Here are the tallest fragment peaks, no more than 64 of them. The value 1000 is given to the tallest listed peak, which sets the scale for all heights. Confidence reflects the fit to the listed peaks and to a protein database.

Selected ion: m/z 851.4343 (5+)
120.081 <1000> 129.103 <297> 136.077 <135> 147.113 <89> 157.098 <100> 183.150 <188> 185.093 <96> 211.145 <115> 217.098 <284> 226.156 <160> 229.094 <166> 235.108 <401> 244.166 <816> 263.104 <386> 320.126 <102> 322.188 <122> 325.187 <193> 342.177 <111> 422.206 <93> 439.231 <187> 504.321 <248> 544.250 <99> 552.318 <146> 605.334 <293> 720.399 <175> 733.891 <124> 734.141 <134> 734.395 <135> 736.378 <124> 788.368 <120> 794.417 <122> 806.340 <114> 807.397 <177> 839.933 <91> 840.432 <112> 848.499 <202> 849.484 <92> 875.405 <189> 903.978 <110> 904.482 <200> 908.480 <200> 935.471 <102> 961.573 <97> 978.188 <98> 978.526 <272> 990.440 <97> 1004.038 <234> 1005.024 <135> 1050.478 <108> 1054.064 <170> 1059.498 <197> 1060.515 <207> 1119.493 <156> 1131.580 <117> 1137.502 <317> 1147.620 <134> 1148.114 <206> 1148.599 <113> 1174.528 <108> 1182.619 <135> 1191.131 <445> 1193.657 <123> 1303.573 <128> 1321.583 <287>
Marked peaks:
* 147.113 = y1
* 244.166 = y2
* 504.321 = y4
* 720.399 = y6
* 848.499 = y7
* 961.573 = y8
* 1193.657 = y10
* 839.933 = y14 2+
* 903.978 = y15 2+
* 1004.038 = y17 2+
* 1147.620 = y20 2+
* 1191.131 = y21 2+
* 794.417 = y21 3+
* 978.188 = y26 3+
* 263.104 = b2
* 320.126 = b3
* 806.340 = b7
* 1050.478 = b9
* 1137.502 = b10
* 1321.583 = b12
* 129.103 = y1-H2O
* 226.156 = y2-H2O
* 1182.619 = y21-NH3 2+
* 1119.493 = b10-H2O
* 1303.573 = b12-H2O
* 235.108 = a2
* 157.098 = SP-CO internal
* 183.150 = PL-CO internal
* 185.093 = SP internal
* 211.145 = PL internal
* 229.094 = NN internal
* 325.187 = PLN internal
* 342.177 = LNN internal
* 439.231 = PLNN internal
* 552.318 = PLNNI internal
* 120.081 = imm F
* 840.432 = y14 2+ isotope
* 904.482 = y15 2+ isotope
* 978.526 = y26 3+ isotope
* 1148.114 = y20 2+ isotope
Leading candidate: FDGSENRPFSPSPLNNISSTVTVKNNQETMIKTDFLPK
P(correct): 90%
PTMs: none
Chemical formula: C186H294N50O62S
Share of listed intensity explained: 71%
Backbone bonds with an ion: 18 of 37
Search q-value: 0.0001
Residues the ladder does not order: F1-D2, S4-R7, P8-F9, P11-S12, P13-I17, S19-V21, T22-V23, N25-E28, T29-M30, T33-D34, F35-L36

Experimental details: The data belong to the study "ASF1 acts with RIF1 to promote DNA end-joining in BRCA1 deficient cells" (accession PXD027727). The biological material was derived from Homo sapiens. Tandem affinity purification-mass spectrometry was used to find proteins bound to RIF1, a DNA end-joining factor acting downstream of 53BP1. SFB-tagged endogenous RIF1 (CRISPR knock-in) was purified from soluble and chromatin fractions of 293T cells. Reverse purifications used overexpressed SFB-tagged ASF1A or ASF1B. Conditions of this sample: strain: HEK293T; material: cells; genotype: SFB tag knock-in at endogenous RIF1 N-terminus; treatment: bait: SFB-RIF1; extract: chromatin fraction, tandem affinity purification. Proteins were subjected to digestion with trypsin. Instrument: Q Exactive HF; fragmentation: HCD.